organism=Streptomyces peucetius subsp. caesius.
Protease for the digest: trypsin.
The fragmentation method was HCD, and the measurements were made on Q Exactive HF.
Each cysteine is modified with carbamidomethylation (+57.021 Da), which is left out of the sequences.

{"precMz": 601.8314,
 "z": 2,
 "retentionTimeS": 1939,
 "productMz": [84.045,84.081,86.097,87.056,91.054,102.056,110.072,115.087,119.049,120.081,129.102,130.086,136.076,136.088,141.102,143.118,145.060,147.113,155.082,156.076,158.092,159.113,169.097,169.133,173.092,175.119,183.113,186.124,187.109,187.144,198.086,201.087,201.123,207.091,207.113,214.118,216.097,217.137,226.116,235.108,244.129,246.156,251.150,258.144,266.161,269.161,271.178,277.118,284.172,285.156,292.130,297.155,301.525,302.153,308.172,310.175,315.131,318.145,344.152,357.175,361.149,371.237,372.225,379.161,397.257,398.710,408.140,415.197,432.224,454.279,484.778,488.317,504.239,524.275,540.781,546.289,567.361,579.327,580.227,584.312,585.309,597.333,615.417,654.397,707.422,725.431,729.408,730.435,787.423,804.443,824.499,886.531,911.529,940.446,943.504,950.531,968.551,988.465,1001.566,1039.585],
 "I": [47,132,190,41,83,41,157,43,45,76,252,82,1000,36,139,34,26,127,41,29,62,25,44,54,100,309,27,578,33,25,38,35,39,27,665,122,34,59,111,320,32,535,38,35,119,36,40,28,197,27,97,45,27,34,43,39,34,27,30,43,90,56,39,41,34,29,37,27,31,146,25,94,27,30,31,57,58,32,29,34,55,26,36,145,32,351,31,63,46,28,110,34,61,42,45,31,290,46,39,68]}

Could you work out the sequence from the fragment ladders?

The precursor sits at m/z 601.8314 with charge 2+, so the neutral mass is 1201.648 Da.

The y ions, taken from the C-terminus, build up from water plus a proton (19.018):
y1 147.113: +128.095 = K
y2 284.172: +137.059 = H
y3 397.257: +113.085 = L/I
y4 454.279: +57.022 = G
y5 567.361: +113.082 = L/I
y6 654.397: +87.036 = S
y7 725.431: +71.034 = A
y8 824.499: +99.068 = V
y9 911.529: +87.030 = S
y10 968.551: +57.022 = G
y11 1039.585: +71.034 = A
Delta (MH+ - last y): 163.07 = Y

b ladder as read from the N-terminus, with a proton (1.007) as the base:
b2 235.108: +234.101 = a gap, perhaps A + Y, or F + S, or H + P
b3 292.130: +57.022 = G
b4 379.161: +87.031 = S

matched_peptide = YAGSVASLGLHK; calculated_mass = 1201.646 Da. These steps cannot tell L from I.

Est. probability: 99%
Peak annotations: {"imm(K-NH3)": 84.081, "imm(L/I)": 86.097, "imm(H)": 110.072, "y(1)-H2O": 129.102, "y(1)-NH3": 130.086, "imm(Y)": 136.076, "internal-GS": 145.060, "y(1)": 147.113, "internal-SV-CO": 159.113, "internal-SV-H2O": 169.097, "internal-SL-H2O": 183.113, "internal-SV": 187.109, "internal-AGS-H2O": 198.086, "internal-SL": 201.123, "a(2)": 207.113, "internal-AGS": 216.097, "b(2)": 235.108, "internal-GSV": 244.129, "internal-LH": 251.150, "internal-SVA": 258.144, "y(2)-H2O": 266.161, "y(2)": 284.172, "b(3)": 292.130, "internal-GLH": 308.172, "b(4)-H2O": 361.149, "b(4)": 379.161, "y(3)": 397.257, "y(4)": 454.279, "y(10)(2+)": 484.778, "y(5)": 567.361, "y(6)": 654.397, "y(7)-H2O": 707.422, "y(7)": 725.431, "y(8)": 824.499, "y(9)": 911.529, "y(10)-H2O": 950.531, "y(10)": 968.551, "y(11)": 1039.585}